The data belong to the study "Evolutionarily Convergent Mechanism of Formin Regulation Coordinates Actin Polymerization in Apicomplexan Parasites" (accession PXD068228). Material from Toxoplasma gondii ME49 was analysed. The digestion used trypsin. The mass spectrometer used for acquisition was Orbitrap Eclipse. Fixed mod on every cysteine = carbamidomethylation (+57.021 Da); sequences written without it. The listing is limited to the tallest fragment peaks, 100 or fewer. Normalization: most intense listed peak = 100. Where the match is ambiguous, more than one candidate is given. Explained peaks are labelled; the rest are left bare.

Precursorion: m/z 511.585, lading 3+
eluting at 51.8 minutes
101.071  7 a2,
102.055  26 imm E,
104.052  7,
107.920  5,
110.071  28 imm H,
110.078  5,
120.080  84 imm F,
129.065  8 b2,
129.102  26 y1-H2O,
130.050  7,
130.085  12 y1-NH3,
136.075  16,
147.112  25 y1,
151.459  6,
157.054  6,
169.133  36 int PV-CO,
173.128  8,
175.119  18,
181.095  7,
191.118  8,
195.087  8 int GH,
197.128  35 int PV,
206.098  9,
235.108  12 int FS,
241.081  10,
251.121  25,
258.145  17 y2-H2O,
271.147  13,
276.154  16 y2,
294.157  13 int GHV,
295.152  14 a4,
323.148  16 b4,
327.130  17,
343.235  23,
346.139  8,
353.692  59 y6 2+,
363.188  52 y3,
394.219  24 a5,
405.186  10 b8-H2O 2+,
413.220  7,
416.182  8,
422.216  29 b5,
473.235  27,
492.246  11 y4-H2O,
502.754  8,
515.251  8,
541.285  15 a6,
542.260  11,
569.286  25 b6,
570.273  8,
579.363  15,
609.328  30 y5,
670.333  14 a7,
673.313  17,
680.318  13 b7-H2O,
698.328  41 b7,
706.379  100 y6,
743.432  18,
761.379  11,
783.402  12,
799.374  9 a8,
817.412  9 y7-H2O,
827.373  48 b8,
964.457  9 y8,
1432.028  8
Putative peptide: GAGHVFEEPVFSEK (very strong, 99%)
Chemical formula: C70H101N17O22; Monoisotopic mass: 1531.7307 Da; Bonds covered: 10 of 13; From protein: Protein kinase (TGME49_231070, S8F667); Protein positions: 921-934; Order not shown by the fragments: G1-A2, G3-H4, V10-F11